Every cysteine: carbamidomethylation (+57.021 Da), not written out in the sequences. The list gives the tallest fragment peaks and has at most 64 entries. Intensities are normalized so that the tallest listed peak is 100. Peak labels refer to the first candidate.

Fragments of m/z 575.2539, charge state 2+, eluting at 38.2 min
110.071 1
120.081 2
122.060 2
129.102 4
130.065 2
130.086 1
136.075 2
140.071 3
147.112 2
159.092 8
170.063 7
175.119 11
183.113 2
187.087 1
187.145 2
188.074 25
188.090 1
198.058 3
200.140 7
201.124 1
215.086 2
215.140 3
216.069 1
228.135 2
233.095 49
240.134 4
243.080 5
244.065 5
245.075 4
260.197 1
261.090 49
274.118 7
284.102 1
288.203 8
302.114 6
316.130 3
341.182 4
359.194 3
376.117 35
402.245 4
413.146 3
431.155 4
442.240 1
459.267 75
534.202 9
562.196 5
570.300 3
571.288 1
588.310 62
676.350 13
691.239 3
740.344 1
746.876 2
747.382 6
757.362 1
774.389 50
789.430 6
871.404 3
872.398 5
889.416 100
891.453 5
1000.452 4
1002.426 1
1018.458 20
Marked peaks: {"175.119": "y1 +R", "288.203": "y2 +L", "402.245": "y3 +N", "459.267": "y4 +G", "588.310": "y5 +E", "774.389": "y6 +W", "889.416": "y7 +D", "1018.458": "y8 +E", "261.090": "b2 +ME", "376.117": "b3 +D", "562.196": "b4 +W", "691.239": "b5 +E", "442.240": "y4-NH3", "570.300": "y5-H2O", "571.288": "y5-NH3", "757.362": "y6-NH3", "871.404": "y7-H2O", "1000.452": "y8-H2O", "243.080": "b2-H2O", "233.095": "a2", "534.202": "a4", "200.140": "int(NL-CO)", "228.135": "int(NL)", "245.075": "int(ED)", "274.118": "int(DW-CO)", "302.114": "int(DW)", "316.130": "int(WE)", "413.146": "int(EDW-H2O)", "431.155": "int(EDW)", "159.092": "imm(W)"}
Rank 1: MEDWEGNLR [0.99]
PTMs: none
Chemical formula: C48H72N14O17S
Calculated mass: 1148.4921 Da
Intensity explained: 81%
Backbone bonds with an ion: 8 of 8
From protein: Angiopoietin-related protein 7 (ANGPTL7, O43827)
Stretches of unproven order: none

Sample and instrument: Taxonomy: Homo sapiens. Acquired with HCD fragmentation.